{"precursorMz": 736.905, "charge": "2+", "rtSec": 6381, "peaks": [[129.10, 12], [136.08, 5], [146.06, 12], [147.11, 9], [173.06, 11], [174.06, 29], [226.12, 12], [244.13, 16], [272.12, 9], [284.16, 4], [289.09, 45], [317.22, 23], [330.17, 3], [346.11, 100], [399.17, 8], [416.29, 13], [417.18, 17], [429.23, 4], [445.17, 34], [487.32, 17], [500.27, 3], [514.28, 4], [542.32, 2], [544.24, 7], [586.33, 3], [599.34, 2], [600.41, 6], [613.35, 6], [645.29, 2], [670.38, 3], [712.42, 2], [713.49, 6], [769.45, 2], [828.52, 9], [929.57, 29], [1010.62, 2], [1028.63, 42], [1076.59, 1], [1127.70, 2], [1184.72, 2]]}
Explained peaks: b3 (346.11) | b2 (289.09) | y10 (1028.63) | b4 (445.17) | b1 (174.06) | y9 (929.57) | y3 (317.22) | a4 (417.18) | y5 (487.32) | y4 (416.29) | a1 (146.06) | y1-H2O (129.10) | internal-DG (173.06) | internal-DGV (272.12) | y8 (828.52) | y1 (147.11) | b5 (544.24) | y7 (713.49) | y6 (600.41) | internal-VTDL (429.23) | internal-TDL (330.17) | y11 (1127.70) | y10-H2O (1010.62) | b6 (645.29) | y12 (1184.72)
Candidate: (ac)-MDGVVTDLIAVGLK, high
Elemental formula: C65H113N15O21S
Calculated monoisotopic mass: 1471.7956 Da
Intensity explained: 86%
Neutral mass: 1471.795 Da

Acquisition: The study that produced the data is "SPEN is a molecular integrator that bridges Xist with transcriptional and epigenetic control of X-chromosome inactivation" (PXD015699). The sample was prepared from Mus musculus. Sample details: material: nuclear extract; extract: GFP-trap immunoprecipitate. Proteins were subjected to digestion with trypsin. The instrument in this experiment was Q Exactive HF-X; ions were fragmented by HCD.